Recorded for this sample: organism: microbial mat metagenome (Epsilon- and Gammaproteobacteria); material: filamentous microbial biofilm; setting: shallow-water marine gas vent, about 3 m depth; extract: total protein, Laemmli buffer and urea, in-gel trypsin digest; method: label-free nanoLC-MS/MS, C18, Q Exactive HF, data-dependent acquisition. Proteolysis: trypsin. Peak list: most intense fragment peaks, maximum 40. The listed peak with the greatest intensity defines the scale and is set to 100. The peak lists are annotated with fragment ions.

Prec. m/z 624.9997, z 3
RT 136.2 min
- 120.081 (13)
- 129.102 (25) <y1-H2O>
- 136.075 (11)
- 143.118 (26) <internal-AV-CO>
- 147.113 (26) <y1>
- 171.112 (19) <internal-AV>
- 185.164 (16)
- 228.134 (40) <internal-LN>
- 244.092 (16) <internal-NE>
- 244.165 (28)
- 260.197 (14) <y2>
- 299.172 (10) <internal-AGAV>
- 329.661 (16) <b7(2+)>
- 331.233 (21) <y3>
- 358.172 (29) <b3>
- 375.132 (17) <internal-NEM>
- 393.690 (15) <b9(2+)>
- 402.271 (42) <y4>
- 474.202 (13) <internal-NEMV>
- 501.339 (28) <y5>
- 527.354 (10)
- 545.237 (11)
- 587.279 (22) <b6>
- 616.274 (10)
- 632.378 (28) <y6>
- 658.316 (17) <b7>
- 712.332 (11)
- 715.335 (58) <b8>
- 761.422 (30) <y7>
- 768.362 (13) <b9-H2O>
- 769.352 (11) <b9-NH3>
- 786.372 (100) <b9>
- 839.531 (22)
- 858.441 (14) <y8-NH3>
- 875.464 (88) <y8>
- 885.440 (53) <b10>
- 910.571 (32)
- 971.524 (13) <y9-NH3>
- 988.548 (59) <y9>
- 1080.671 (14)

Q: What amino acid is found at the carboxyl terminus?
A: K, that is, lysine.

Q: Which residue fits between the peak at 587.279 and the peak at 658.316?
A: The spacing of 71.037 matches alanine (A), whose residue mass is 71.037.

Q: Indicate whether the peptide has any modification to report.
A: No, nothing to report.

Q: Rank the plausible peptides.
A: NKDTGAAGAVLNEMVAAIK
Match probability: 99%

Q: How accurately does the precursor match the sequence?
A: theoretical_mz=624.9998; error=-0.1 ppm.

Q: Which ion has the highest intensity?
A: Ion: b9. m/z: 786.372. Corresponds to the first 9 residues (NKDTGAAGA), charge 1+.